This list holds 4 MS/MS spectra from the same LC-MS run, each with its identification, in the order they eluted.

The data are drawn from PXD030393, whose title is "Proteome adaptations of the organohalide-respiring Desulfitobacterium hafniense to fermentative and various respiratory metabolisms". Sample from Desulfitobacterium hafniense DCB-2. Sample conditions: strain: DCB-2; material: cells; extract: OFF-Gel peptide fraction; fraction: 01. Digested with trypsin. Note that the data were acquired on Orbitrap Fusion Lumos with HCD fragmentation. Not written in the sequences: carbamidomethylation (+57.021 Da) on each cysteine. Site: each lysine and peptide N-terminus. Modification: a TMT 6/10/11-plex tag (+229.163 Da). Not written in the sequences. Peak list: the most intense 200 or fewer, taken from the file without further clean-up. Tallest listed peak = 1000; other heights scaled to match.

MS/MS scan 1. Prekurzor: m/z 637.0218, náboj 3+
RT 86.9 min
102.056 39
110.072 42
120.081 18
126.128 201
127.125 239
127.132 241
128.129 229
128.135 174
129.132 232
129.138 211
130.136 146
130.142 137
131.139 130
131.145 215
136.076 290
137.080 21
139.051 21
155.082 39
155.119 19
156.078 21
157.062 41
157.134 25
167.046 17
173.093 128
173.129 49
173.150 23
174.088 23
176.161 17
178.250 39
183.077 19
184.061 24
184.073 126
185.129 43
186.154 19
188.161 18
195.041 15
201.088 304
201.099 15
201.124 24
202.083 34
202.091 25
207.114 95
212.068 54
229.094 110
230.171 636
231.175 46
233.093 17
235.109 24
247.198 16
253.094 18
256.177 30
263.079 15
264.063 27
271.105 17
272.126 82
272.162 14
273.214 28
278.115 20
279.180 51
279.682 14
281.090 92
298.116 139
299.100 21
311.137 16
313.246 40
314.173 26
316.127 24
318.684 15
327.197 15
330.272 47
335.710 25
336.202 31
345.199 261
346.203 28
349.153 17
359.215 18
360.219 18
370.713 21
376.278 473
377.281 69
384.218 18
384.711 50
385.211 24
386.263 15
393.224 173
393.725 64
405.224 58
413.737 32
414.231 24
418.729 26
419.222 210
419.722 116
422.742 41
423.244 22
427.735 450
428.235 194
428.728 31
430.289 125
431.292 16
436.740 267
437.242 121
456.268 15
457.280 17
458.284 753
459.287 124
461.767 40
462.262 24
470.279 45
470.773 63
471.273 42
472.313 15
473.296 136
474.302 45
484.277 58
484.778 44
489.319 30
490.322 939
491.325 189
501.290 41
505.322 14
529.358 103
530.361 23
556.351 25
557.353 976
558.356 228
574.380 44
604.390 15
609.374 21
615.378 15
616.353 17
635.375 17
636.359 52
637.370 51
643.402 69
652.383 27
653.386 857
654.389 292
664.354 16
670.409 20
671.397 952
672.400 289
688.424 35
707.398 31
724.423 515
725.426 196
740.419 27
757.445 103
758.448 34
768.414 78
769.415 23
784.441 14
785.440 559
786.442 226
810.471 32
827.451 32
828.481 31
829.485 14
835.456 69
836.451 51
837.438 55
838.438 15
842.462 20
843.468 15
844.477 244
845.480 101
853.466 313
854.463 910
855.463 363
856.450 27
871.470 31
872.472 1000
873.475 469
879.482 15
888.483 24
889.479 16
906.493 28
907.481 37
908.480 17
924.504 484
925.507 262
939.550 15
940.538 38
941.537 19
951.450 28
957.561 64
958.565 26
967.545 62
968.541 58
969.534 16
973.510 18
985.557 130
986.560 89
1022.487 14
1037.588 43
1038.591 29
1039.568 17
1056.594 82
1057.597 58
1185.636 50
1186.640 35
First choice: DLVNNSIAEAYNK [confident]
Bond coverage: 12 of 12
Matched peaks:
  102.056 Imm-E
  126.128 reporter
  127.125 reporter
  127.132 reporter
  128.129 reporter
  128.135 reporter
  129.132 reporter
  129.138 reporter
  130.136 reporter
  130.142 reporter
  131.139 reporter
  131.145 reporter
  136.076 Imm-Y
  137.080 Imm-Y 13C
  157.134 internal IA-CO
  173.093 internal AE-CO
  173.129 internal SI-CO
  174.088 internal NS-CO
  183.077 internal AE-H2O
  184.073 internal NS-H2O
  185.129 internal IA
  201.088 internal AE
  201.099 internal NN-CO
  201.124 internal SI
  202.083 internal NS
  207.114 internal AY-CO
  229.094 internal NN
  230.171 whole tag
  231.175 whole tag 13C
  235.109 internal AY
  272.126 internal AEA
  272.162 internal SIA
  278.115 internal YN
  298.116 internal NNS-H2O
  314.173 internal IAE
  316.127 internal NNS
  318.684 y(3)-NH3++
  327.197 y(3)++
  345.199 b(1)
  346.203 b(1) 13C
  349.153 internal AYN
  376.278 y(1)
  377.281 y(1) 13C
  385.211 internal IAEA
  430.289 a(2)
  431.292 a(2) 13C
  458.284 b(2)
  459.287 b(2) 13C
  472.313 y(2)-H2O
  473.296 y(2)-NH3
  474.302 y(2)-NH3 13C
  490.322 y(2)
  491.325 y(2) 13C
  529.358 a(3)
  530.361 a(3) 13C
  557.353 b(3)
  558.356 b(3) 13C
  635.375 y(3)-H2O
  643.402 a(4)
  653.386 y(3)
  654.389 y(3) 13C
  671.397 b(4)
  672.400 b(4) 13C
  707.398 y(4)-NH3
  724.423 y(4)
  725.426 y(4) 13C
  757.445 a(5)
  758.448 a(5) 13C
  768.414 b(5)-NH3
  769.415 b(5)-NH3 13C
  785.440 b(5)
  786.442 b(5) 13C
  835.456 y(5)-H2O
  844.477 a(6)
  845.480 a(6) 13C
  853.466 y(5)
  854.463 b(6)-H2O
  855.463 b(6)-H2O 13C
  872.472 b(6)
  873.475 b(6) 13C
  906.493 y(6)-H2O
  907.481 y(6)-NH3
  908.480 y(6)-NH3 13C
  924.504 y(6)
  925.507 y(6) 13C
  957.561 a(7)
  958.565 a(7) 13C
  967.545 b(7)-H2O
  968.541 b(7)-H2O 13C
  985.557 b(7)
  986.560 b(7) 13C
  1037.588 y(7)
  1038.591 y(7) 13C
  1039.568 b(8)-NH3
  1056.594 b(8)
  1057.597 b(8) 13C
  1185.636 b(9)
  1186.640 b(9) 13C

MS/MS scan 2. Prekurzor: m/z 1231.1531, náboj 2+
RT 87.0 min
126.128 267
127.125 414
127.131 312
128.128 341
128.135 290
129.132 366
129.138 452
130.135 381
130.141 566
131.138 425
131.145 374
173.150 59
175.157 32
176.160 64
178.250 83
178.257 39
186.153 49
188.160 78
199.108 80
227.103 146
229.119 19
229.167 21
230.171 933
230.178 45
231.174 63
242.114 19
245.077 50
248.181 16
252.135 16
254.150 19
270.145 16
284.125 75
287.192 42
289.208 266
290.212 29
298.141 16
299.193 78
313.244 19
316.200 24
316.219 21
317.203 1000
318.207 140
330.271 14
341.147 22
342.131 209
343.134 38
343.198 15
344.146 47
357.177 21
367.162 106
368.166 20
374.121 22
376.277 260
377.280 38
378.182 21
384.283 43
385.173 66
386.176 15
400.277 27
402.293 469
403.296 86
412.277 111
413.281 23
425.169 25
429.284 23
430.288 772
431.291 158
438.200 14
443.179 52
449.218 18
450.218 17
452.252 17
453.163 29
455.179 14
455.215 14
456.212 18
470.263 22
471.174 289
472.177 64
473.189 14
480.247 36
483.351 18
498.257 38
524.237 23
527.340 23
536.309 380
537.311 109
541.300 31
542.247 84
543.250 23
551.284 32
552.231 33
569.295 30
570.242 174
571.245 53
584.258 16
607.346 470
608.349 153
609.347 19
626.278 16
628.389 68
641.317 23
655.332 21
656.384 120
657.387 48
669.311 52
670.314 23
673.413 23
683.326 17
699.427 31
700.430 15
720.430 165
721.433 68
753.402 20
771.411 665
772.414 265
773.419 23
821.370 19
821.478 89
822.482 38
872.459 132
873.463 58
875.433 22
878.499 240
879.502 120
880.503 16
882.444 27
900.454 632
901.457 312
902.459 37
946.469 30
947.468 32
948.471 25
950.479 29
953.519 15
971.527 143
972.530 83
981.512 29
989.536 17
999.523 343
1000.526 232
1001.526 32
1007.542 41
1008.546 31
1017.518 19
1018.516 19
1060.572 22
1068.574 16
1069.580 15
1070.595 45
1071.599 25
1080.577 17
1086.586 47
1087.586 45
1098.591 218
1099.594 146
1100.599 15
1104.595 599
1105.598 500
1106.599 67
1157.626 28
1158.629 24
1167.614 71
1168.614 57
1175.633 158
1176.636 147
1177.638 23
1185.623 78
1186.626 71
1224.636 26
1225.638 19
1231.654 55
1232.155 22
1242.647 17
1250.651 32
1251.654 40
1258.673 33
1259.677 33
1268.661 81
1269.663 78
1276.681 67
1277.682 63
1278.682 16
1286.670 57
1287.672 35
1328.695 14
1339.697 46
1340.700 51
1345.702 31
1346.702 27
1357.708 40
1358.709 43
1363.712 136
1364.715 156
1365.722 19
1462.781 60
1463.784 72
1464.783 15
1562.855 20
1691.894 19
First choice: SLPEDEVVSTAPEGTIACK [confident]
Bond coverage: 18 of 18
Matched peaks:
  126.128 reporter
  127.125 reporter
  127.131 reporter
  128.128 reporter
  128.135 reporter
  129.132 reporter
  129.138 reporter
  130.135 reporter
  130.141 reporter
  131.138 reporter
  131.145 reporter
  199.108 internal PE-CO
  227.103 internal PE
  229.119 internal EV
  230.171 whole tag
  231.174 whole tag 13C
  245.077 internal ED
  252.135 internal TAP-H2O
  270.145 internal TAP
  284.125 internal PEG
  289.208 a(1)
  290.212 a(1) 13C
  298.141 internal APE
  317.203 b(1)
  318.207 b(1) 13C
  342.131 internal PED
  343.134 internal PED 13C
  343.198 internal GTIA
  344.146 internal DEV
  357.177 internal STAP
  374.121 internal EDE
  376.277 y(1)
  377.280 y(1) 13C
  385.173 internal PEGT
  386.176 internal PEGT 13C
  402.293 a(2)
  403.296 a(2) 13C
  412.277 b(2)-H2O
  413.281 b(2)-H2O 13C
  430.288 b(2)
  431.291 b(2) 13C
  455.215 internal LPED
  471.174 internal PEDE
  472.177 internal PEDE 13C
  473.189 internal EDEV
  498.257 internal PEGTI
  527.340 b(3)
  536.309 y(2)
  537.311 y(2) 13C
  569.295 internal PEGTIA
  570.242 internal PEDEV
  571.245 internal PEDEV 13C
  607.346 y(3)
  608.349 y(3) 13C
  609.347 y(3) 13C2
  628.389 a(4)
  656.384 b(4)
  657.387 b(4) 13C
  669.311 internal PEDEVV
  670.314 internal PEDEVV 13C
  720.430 y(4)
  721.433 y(4) 13C
  753.402 b(5)-H2O
  771.411 b(5)
  772.414 b(5) 13C
  773.419 b(5) 13C2
  821.478 y(5)
  822.482 y(5) 13C
  872.459 a(6)
  873.463 a(6) 13C
  878.499 y(6)
  879.502 y(6) 13C
  880.503 y(6) 13C2
  882.444 b(6)-H2O
  900.454 b(6)
  901.457 b(6) 13C
  902.459 b(6) 13C2
  971.527 a(7)
  972.530 a(7) 13C
  981.512 b(7)-H2O
  989.536 y(7)-H2O
  999.523 b(7)
  1000.526 b(7) 13C
  1001.526 b(7) 13C2
  1007.542 y(7)
  1008.546 y(7) 13C
  1070.595 a(8)
  1071.599 a(8) 13C
  1080.577 b(8)-H2O
  1086.586 y(8)-H2O
  1087.586 y(8)-H2O 13C
  1098.591 b(8)
  1099.594 b(8) 13C
  1100.599 b(8) 13C2
  1104.595 y(8)
  1105.598 y(8) 13C
  1106.599 y(8) 13C2
  1157.626 y(9)-H2O
  1158.629 y(9)-H2O 13C
  1167.614 b(9)-H2O
  1168.614 b(9)-H2O 13C
  1175.633 y(9)
  1176.636 y(9) 13C
  1177.638 y(9) 13C2
  1185.623 b(9)
  1186.626 b(9) 13C
  1258.673 y(10)-H2O
  1259.677 y(10)-H2O 13C
  1268.661 b(10)-H2O
  1269.663 b(10)-H2O 13C
  1276.681 y(10)
  1277.682 y(10) 13C
  1278.682 y(10) 13C2
  1286.670 b(10)
  1287.672 b(10) 13C
  1339.697 b(11)-H2O
  1340.700 b(11)-H2O 13C
  1345.702 y(11)-H2O
  1346.702 y(11)-H2O 13C
  1357.708 b(11)
  1358.709 b(11) 13C
  1363.712 y(11)
  1364.715 y(11) 13C
  1365.722 y(11) 13C2
  1462.781 y(12)
  1463.784 y(12) 13C
  1464.783 y(12) 13C2

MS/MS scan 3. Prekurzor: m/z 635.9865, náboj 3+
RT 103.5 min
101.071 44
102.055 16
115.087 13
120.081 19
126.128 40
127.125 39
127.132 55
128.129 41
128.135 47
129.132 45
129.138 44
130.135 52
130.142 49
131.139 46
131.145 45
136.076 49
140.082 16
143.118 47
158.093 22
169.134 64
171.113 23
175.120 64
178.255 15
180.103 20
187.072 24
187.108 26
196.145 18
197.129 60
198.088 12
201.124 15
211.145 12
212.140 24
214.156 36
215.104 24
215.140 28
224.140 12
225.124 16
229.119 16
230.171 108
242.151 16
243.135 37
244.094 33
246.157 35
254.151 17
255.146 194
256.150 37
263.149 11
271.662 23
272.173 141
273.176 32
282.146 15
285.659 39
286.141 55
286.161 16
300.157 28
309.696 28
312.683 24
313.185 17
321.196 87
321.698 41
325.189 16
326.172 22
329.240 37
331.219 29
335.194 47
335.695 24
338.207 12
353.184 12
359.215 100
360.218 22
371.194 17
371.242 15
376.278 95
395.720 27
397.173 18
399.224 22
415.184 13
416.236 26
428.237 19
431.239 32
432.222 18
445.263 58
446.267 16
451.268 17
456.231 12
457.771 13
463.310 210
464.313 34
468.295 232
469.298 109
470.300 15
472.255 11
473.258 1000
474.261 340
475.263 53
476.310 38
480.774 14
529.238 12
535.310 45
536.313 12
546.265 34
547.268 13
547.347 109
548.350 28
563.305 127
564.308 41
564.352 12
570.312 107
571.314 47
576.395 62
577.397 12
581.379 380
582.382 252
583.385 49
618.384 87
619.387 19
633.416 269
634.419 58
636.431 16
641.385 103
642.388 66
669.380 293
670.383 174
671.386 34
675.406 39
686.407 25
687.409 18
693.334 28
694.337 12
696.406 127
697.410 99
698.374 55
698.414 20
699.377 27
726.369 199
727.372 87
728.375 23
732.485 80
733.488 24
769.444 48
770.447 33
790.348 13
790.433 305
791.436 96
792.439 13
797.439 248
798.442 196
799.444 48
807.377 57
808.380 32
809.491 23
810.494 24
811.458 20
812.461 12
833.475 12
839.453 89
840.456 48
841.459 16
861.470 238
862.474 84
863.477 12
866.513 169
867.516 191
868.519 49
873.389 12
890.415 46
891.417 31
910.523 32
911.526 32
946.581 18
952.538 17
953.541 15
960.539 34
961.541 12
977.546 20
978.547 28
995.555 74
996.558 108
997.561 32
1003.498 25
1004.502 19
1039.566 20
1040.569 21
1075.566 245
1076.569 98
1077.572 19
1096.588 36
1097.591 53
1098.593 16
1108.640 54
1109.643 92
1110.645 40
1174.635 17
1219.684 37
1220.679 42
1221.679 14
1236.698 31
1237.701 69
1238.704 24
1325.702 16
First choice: EGFYILM(+15.99)NFNGEAR [probable]
Bond coverage: 12 of 13
Matched peaks:
  102.055 Imm-E
  120.081 Imm-F
  126.128 reporter
  127.125 reporter
  127.132 reporter
  128.129 reporter
  128.135 reporter
  129.132 reporter
  129.138 reporter
  130.135 reporter
  130.142 reporter
  131.139 reporter
  131.145 reporter
  136.076 Imm-Y
  158.093 y(1)-NH3
  175.120 y(1)
  230.171 whole tag
  246.157 y(2)
  331.219 a(1)
  359.215 b(1)
  360.218 b(1) 13C
  416.236 b(2)
  432.222 y(4)
  529.238 y(5)-NH3
  535.310 a(3)
  536.313 a(3) 13C
  546.265 y(5)
  547.268 y(5) 13C
  563.305 b(3)
  564.308 b(3) 13C
  693.334 y(6)
  694.337 y(6) 13C
  698.374 a(4)
  699.377 a(4) 13C
  726.369 b(4)
  727.372 b(4) 13C
  728.375 b(4) 13C2
  790.348 y(7)-NH3
  807.377 y(7)
  808.380 y(7) 13C
  811.458 a(5)
  812.461 a(5) 13C
  839.453 b(5)
  840.456 b(5) 13C
  841.459 b(5) 13C2
  890.415 y(8)-CH4SO
  891.417 y(8)-CH4SO 13C
  952.538 b(6)
  953.541 b(6) 13C
  1003.498 y(9)-CH4SO
  1004.502 y(9)-CH4SO 13C
Apparently also in the isolation window: ENPVQLEGIDLPVPR, charge 3, m/z 635.70; its peaks: y(2) 272.173, y(3) 371.242, y(4) 468.295, b(2) 473.258, b(3) 570.312, y(5) 581.379, b(4) 669.380, y(6) 696.406, b(5) 797.439, y(7) 809.491, y(8) 866.513, b(6) 910.523, y(9) 995.555, b(7) 1039.566, b(8) 1096.588, y(10) 1108.640, y(11) 1236.698

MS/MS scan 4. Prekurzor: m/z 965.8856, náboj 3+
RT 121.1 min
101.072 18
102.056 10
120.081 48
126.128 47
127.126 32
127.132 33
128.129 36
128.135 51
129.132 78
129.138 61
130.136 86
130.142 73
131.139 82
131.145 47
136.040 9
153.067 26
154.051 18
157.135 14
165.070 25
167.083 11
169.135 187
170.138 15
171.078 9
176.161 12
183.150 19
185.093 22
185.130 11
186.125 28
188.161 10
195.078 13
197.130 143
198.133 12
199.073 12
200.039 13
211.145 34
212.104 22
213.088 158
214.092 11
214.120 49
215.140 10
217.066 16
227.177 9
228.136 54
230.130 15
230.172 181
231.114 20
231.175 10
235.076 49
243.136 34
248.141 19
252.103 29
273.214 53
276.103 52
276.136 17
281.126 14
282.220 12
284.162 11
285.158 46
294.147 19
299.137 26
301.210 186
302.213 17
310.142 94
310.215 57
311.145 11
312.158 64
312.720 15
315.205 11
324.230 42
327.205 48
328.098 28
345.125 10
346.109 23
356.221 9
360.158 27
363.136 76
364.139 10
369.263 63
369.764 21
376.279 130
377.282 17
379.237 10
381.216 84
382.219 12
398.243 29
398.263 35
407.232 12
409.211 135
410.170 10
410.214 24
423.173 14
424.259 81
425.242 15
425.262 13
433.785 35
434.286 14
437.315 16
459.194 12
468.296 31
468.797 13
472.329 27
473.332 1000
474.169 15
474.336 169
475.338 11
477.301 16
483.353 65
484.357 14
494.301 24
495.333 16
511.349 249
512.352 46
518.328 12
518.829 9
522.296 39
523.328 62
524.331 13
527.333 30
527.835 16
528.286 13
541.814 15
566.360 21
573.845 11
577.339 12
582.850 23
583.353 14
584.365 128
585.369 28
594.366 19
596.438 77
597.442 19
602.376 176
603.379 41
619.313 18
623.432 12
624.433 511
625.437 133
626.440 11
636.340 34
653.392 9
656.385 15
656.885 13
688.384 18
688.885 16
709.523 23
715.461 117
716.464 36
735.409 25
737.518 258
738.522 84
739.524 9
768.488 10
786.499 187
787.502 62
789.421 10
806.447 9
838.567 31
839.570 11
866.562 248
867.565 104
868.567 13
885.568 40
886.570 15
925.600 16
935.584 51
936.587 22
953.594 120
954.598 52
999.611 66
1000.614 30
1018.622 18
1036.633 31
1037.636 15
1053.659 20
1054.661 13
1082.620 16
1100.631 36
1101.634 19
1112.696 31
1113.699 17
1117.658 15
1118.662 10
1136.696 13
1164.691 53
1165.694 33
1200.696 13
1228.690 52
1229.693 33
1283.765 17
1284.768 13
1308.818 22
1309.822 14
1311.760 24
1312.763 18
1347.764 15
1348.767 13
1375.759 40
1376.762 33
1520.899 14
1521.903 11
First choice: APIILESM(+15.99)QFPDPVINVAIEPK [confident]
Bond coverage: 19 of 21
Matched peaks:
  101.072 Imm-Q
  102.056 Imm-E
  120.081 Imm-F
  126.128 reporter
  127.126 reporter
  127.132 reporter
  128.129 reporter
  128.135 reporter
  129.132 reporter
  129.138 reporter
  130.136 reporter
  130.142 reporter
  131.139 reporter
  131.145 reporter
  157.135 internal AI-CO
  169.135 internal PV-CO
  170.138 internal PV-CO 13C
  183.150 internal PI-CO
  185.093 internal PD-CO
  185.130 internal AI
  186.125 internal NV-CO
  197.130 internal PV
  198.133 internal PV 13C
  211.145 internal PI
  213.088 internal PD
  214.092 internal PD 13C
  214.120 internal NV
  215.140 internal LE-CO
  217.066 internal SM(+15.99)-H2O
  227.177 internal II
  228.136 internal IN
  230.172 whole tag
  231.175 whole tag 13C
  235.076 internal SM(+15.99)
  243.136 internal LE
  248.141 internal QF-CO
  273.214 a(1)
  276.103 internal M(+15.99)Q
  276.136 internal QF
  285.158 internal NVA
  301.210 b(1)
  302.213 b(1) 13C
  310.142 internal PDP
  310.215 internal PVI
  311.145 internal PDP 13C
  312.158 internal DPV
  324.230 internal PII
  327.205 internal VIN
  345.125 internal SM(+15.99)Q-H2O
  356.221 internal ILE
  360.158 internal FPD
  363.136 internal SM(+15.99)Q
  364.139 internal SM(+15.99)Q 13C
  376.279 y(1)
  377.282 y(1) 13C
  398.243 internal INVA
  398.263 b(2)
  409.211 internal PDPV
  410.214 internal PDPV 13C
  423.173 internal M(+15.99)QF
  424.259 internal PVIN
  425.242 internal DPVI
  425.262 internal PVIN 13C
  437.315 internal PIIL
  473.332 y(2)
  474.336 y(2) 13C
  475.338 y(2) 13C2
  483.353 a(3)
  484.357 a(3) 13C
  511.349 b(3)
  512.352 b(3) 13C
  522.296 internal PDPVI
  523.328 internal PVINV
  524.331 internal PVINV 13C
  566.360 internal PIILE
  584.365 y(3)-H2O
  585.369 y(3)-H2O 13C
  594.366 internal PVINVA
  596.438 a(4)
  597.442 a(4) 13C
  602.376 y(3)
  603.379 y(3) 13C
  624.433 b(4)
  625.437 b(4) 13C
  626.440 b(4) 13C2
  636.340 internal PDPVIN
  653.392 internal PIILES
  709.523 a(5)
  715.461 y(4)
  716.464 y(4) 13C
  737.518 b(5)
  738.522 b(5) 13C
  739.524 b(5) 13C2
  768.488 y(5)-H2O
  786.499 y(5)
  787.502 y(5) 13C
  838.567 a(6)
  839.570 a(6) 13C
  866.562 b(6)
  867.565 b(6) 13C
  868.567 b(6) 13C2
  885.568 y(6)
  886.570 y(6) 13C
  925.600 a(7)
  935.584 b(7)-H2O
  936.587 b(7)-H2O 13C
  953.594 b(7)
  954.598 b(7) 13C
  999.611 y(7)
  1000.614 y(7) 13C
  1036.633 b(8)-CH4SO
  1037.636 b(8)-CH4SO 13C
  1082.620 b(8)-H2O
  1100.631 b(8)
  1101.634 b(8) 13C
  1112.696 y(8)
  1113.699 y(8) 13C
  1164.691 b(9)-CH4SO
  1165.694 b(9)-CH4SO 13C
  1200.696 a(9)
  1228.690 b(9)
  1229.693 b(9) 13C
  1308.818 y(10)
  1309.822 y(10) 13C
  1311.760 b(10)-CH4SO
  1312.763 b(10)-CH4SO 13C
  1347.764 a(10)
  1348.767 a(10) 13C
  1375.759 b(10)
  1376.762 b(10) 13C
  1520.899 y(12)
  1521.903 y(12) 13C